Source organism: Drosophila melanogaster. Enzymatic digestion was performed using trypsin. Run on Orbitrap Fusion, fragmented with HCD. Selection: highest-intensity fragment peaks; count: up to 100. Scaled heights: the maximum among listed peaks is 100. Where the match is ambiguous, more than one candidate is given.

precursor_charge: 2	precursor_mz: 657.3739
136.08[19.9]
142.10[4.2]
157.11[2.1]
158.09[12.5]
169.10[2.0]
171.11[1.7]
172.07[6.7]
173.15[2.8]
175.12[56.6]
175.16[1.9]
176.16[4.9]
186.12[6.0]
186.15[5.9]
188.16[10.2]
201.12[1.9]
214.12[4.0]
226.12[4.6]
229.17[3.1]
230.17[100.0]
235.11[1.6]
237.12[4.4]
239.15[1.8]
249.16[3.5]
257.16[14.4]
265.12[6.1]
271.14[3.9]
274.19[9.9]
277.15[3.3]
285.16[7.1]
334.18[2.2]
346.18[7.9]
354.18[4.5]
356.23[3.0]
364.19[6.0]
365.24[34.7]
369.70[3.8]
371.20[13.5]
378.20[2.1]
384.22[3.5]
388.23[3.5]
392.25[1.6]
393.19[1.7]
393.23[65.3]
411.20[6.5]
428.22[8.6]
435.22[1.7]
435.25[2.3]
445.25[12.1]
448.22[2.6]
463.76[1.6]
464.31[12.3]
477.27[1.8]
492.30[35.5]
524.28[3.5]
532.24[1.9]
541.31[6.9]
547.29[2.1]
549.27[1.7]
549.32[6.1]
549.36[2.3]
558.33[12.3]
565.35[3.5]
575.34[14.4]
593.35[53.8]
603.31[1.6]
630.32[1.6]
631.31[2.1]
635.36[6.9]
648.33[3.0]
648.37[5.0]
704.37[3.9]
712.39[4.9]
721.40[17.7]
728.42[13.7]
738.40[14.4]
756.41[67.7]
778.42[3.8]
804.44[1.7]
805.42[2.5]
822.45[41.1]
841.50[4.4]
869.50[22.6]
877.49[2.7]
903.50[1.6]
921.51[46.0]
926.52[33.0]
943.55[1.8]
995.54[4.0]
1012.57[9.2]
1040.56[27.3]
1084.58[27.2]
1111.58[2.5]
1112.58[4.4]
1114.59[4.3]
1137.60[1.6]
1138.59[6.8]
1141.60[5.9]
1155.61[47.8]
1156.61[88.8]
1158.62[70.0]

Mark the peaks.
175.12 -> y1 +R | 274.19 -> y2 +V | 388.23 -> y3 +N | 445.25 -> y4 +G | 558.33 -> y5 +L | 721.40 -> y6 +Y | 822.45 -> y7 +T | 921.51 -> y8 +V | 393.23 -> b1 +[TMT6plex]-Y | 492.30 -> b2 +V | 593.35 -> b3 +T | 756.41 -> b4 +Y | 869.50 -> b5 +L | 926.52 -> b6 +G | 1040.56 -> b7 +N | 157.11 -> y1-H2O | 158.09 -> y1-NH3 | 257.16 -> y2-NH3 | 371.20 -> y3-NH3 | 428.22 -> y4-NH3 | 541.31 -> y5-NH3 | 704.37 -> y6-NH3 | 804.44 -> y7-H2O | 805.42 -> y7-NH3 | 903.50 -> y8-H2O | 575.34 -> b3-H2O | 738.40 -> b4-H2O | 365.24 -> a1 | 464.31 -> a2 | 565.35 -> a3 | 728.42 -> a4 | 841.50 -> a5 | 1012.57 -> a7 | 648.37 -> precursor-H2O(2+) | 171.11 -> internal LG | 172.07 -> internal GN | 186.12 -> internal NV-CO | 201.12 -> internal VT | 214.12 -> internal NV | 237.12 -> internal TY-CO | 249.16 -> internal YL-CO | 265.12 -> internal TY | 271.14 -> internal GNV | 277.15 -> internal YL | 285.16 -> internal LGN | 334.18 -> internal YLG | 346.18 -> internal VTY-H2O | 364.19 -> internal VTY | 378.20 -> internal TYL | 384.22 -> internal LGNV | 435.22 -> internal TYLG | 448.22 -> internal YLGN | 477.27 -> internal VTYL | 136.08 -> imm Y | 230.17 -> whole tag

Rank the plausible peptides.
[TMT6plex]-YVTYLGNVR
P(correct): 0.99

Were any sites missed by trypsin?
No, none.

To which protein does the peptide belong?
LD44914p (Dmel\CG1635, Q95TK5), residues 120 to 128.